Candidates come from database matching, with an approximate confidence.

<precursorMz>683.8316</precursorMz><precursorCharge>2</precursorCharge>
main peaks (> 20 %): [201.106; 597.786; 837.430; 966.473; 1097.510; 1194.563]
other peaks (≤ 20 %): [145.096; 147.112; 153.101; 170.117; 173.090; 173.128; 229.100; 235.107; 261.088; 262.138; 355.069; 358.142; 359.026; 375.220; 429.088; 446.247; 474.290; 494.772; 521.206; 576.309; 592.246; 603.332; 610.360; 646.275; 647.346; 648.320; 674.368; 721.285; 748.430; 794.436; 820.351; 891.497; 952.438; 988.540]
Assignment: ATPMEYAEVLDK
Posterior probability: 0.99
Modified residues: none
Elemental formula: C60H95N13O21S
Precursor error: +0.0 ppm
Share of listed intensity explained: 75%
Backbone bonds with an ion: 10 of 11
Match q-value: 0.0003
Precursor neutral mass: 1365.649 Da
Marked peaks: {"145.096": "a2", "147.112": "y1", "173.090": "b2", "201.106": "int. PM-CO", "229.100": "int. PM", "235.107": "int. YA", "261.088": "int. ME", "262.138": "y2", "358.142": "int. PME", "375.220": "y3", "474.290": "y4", "521.206": "int. PMEY", "597.786": "y10 2+", "603.332": "y5", "674.368": "y6", "721.285": "int. PMEYAE", "837.430": "y7", "966.473": "y8", "1097.510": "y9", "1194.563": "y10"}

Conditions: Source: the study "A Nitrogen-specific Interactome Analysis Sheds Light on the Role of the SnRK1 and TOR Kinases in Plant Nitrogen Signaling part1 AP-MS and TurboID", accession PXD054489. The sample under study is from Arabidopsis thaliana. Conditions of this sample: strain: PSB-D cell culture; material: cell suspension culture cells. Protease used: trypsin. The measurements were made on Q Exactive.